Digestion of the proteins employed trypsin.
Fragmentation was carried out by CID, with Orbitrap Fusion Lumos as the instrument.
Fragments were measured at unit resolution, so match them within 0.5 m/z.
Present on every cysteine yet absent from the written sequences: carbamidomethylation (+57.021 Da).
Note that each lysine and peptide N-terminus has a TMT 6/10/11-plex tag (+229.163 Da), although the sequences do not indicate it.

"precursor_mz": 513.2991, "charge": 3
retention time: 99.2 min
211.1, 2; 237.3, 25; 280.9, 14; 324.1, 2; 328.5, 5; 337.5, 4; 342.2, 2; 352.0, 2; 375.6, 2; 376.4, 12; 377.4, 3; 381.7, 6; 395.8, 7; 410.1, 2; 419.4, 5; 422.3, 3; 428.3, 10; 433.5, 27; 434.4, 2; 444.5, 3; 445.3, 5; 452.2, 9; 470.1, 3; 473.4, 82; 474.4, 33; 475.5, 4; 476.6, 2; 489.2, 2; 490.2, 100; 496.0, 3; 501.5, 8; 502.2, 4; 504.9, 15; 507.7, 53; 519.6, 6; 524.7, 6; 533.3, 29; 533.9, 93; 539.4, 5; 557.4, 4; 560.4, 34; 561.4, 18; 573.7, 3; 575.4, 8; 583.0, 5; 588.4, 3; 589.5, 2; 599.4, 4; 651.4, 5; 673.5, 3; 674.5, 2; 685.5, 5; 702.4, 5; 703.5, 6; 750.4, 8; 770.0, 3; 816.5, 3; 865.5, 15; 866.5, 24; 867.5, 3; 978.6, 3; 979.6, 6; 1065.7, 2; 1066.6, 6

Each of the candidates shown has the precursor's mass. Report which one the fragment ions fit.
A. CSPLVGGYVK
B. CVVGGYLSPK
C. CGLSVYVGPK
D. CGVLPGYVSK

Candidate B. b and y ions with a match: 2 for A, 14 for B, 7 for C and 1 for D.

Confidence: 0.99
Fragment assignments: y1 at 376.4, y2 at 473.4, y2^2+ at 237.3, y3 at 560.4, y3^2+ at 280.9, y4 at 673.5, b2 at 489.2, b3 at 588.4, b5 at 702.4, b6 at 865.5, b6^2+ at 433.5, b7 at 978.6, b7^2+ at 490.2, b8 at 1065.7, b8^2+ at 533.3, p-H2O^3+ at 507.7, y1 iso1 at 377.4, y2 iso1 at 474.4